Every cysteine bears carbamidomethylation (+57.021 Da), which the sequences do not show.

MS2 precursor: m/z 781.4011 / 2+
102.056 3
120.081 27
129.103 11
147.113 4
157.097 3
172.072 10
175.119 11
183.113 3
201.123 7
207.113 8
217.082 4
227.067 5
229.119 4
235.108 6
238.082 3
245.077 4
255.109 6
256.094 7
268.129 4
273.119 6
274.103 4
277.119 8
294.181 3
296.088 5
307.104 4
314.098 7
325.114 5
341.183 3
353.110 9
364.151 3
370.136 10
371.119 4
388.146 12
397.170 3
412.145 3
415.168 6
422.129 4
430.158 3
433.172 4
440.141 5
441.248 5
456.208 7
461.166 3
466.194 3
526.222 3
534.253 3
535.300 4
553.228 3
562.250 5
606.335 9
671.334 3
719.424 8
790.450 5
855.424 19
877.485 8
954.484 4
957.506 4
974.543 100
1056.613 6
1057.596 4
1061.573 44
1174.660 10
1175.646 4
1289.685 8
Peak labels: 175.12 is y1, 535.30 is y4, 606.34 is y5, 719.42 is y6, 790.45 is y7, 877.49 is y8, 974.54 is y9, 1061.57 is y10, 1174.66 is y11, 1289.69 is y12, 172.07 is b2, 273.12 is b3, 388.15 is b4, 957.51 is y9-NH3, 255.11 is b3-H2O, 256.09 is b3-NH3, 370.14 is b4-H2O, 371.12 is b4-NH3, 183.11 is int. LS-H2O, 201.12 is int. LS, 217.08 is int. TD, 229.12 is int. DL, 274.10 is int. GTD, 120.08 is imm(F)
Likeliest peptide: NGTDLSPSALANFVR
Assignment confidence: 99%
Precursor mass error: -1.3 ppm
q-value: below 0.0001
Protein's organism: Neurospora crassa
Residues whose order the peaks leave open: N1-G2, N12-V14

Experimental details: Species sampled: Neurospora crassa. Recorded for this sample: strain: FGSC 2489; genotype: wild type; medium: Vogel's salts, pre-grown on 2% sucrose; treatment: D-galacturonic acid + L-rhamnose; dose: 1 mM each; time: 2 minute. Digestion protease: trypsin. The data come from Q Exactive.